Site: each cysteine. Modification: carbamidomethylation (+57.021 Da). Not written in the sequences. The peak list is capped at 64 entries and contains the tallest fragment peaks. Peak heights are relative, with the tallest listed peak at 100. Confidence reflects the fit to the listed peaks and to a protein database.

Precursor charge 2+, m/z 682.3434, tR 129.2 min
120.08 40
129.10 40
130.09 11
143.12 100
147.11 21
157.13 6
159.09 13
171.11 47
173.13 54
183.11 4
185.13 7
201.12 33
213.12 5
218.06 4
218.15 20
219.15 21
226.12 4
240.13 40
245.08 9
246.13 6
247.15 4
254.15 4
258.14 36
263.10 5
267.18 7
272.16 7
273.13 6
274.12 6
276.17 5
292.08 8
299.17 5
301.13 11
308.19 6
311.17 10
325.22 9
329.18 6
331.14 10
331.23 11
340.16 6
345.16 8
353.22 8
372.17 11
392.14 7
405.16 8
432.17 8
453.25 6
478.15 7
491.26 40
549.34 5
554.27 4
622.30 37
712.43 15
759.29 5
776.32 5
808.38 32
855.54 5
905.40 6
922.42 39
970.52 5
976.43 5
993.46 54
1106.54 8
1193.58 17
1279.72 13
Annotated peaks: 147.11 y1+ +K, 218.15 y2+ +A, 331.23 y3+ +L, 491.26 y4+ +C, 622.30 y5+ +M, 808.38 y6+ +W, 922.42 y7+ +N, 993.46 y8+ +A, 1106.54 y9+ +L, 1193.58 y10+ +S, 171.11 b2+ +GI, 258.14 b3+ +S, 129.10 y1-H2O+, 130.09 y1-NH3+, 201.12 y2-NH3+, 905.40 y7-NH3+, 976.43 y8-NH3+, 240.13 b3-H2O+, 353.22 b4-H2O+, 143.12 a2+, 157.13 internal LA-CO, 185.13 internal LA, 246.13 internal CL-CO, 254.15 internal SLA-H2O, 272.16 internal SLA, 273.13 internal NW-CO, 274.12 internal CL, 292.08 internal MC, 299.17 internal LAN, 301.13 internal NW, 345.16 internal CLA, 372.17 internal ANW, 405.16 internal MCL, 432.17 internal NWM, 478.15 internal WMC, 159.09 Imm-W
Leading candidate: GISLANWMCLAK - 99%
Calculated monoisotopic mass: 1362.6788 Da
Error: -4.8 ppm
Cleavages seen: 10 of 11
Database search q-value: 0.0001
Taxon: Homo sapiens
Stretches of unproven order: G1-I2

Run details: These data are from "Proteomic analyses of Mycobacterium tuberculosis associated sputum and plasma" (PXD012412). The study's record names Mycobacterium tuberculosis and Homo sapiens. Recorded for this sample: extract: FASP tryptic digest. Enzyme: trypsin. Acquisition: HCD on Q Exactive.